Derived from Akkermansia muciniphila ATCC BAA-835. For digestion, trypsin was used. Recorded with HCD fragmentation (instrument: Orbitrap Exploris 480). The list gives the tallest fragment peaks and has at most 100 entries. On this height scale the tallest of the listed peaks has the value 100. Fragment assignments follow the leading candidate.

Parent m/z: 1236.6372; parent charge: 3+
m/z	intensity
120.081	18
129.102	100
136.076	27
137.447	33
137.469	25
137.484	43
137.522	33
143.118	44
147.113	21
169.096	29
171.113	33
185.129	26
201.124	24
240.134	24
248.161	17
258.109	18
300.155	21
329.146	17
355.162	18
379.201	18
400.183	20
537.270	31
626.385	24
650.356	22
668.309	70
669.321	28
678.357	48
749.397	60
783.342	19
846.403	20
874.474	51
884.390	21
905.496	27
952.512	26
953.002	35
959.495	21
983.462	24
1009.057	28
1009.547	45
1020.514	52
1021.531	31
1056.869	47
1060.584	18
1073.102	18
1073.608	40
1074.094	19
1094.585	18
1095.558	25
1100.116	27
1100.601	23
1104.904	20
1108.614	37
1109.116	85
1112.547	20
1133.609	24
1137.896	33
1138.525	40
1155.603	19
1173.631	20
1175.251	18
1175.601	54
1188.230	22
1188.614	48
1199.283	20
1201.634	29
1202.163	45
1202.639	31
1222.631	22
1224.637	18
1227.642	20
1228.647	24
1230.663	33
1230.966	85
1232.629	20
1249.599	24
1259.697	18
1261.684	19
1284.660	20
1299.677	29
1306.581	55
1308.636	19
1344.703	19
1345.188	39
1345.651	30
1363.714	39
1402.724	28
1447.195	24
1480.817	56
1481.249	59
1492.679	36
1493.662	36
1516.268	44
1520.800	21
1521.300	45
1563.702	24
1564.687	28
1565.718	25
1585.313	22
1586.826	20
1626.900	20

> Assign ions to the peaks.
y1 +K at 147.113 | y2 +T at 248.161 | y3 +M at 379.201 | y5 +GT at 537.270 | y6 +M at 668.309 | y7 +D at 783.342 | y8 +T at 884.390 | y9 +V at 983.462 | y12 +GHE at 1306.581 | y13 +W at 1492.679 | y14 +A at 1563.702 | y15++ +K at 846.403 | y17++ +LL at 959.495 | y24++ at 1344.703 | b2 +IA at 185.129 | b7 at 678.357 | b8 +A at 749.397 | b10 +GV at 905.496 | b11 +D at 1020.514 | b12 +L at 1133.609 | b13 +K at 1261.684 | b19++ at 952.512 | b20++ +L at 1009.057 | b21++ +K at 1073.102 | b22++ +A at 1108.614 | b29++ at 1520.800 | y1-H2O at 129.102 | b22-NH3++ at 1100.116 | p-NH3+++ at 1230.966 | int VAE at 300.155 | b21++ isotope at 1073.608 | b22++ isotope at 1109.116 | b29++ isotope at 1521.300

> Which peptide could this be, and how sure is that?
1. IAIGADHAGVDLKETVAELLKAWGHEVTDMGTMTK, probability 0.99

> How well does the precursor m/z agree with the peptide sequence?
Taking 1236.6306 as the calculated m/z, the error equals +5.4 ppm.

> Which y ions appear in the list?
y1, y2, y3, y5, y6, y7, y8, y9, y12, y13, y14, y15, y17 and y24.

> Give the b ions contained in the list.
b2, b7, b8, b10, b11, b12, b13, b19, b20, b21, b22 and b29.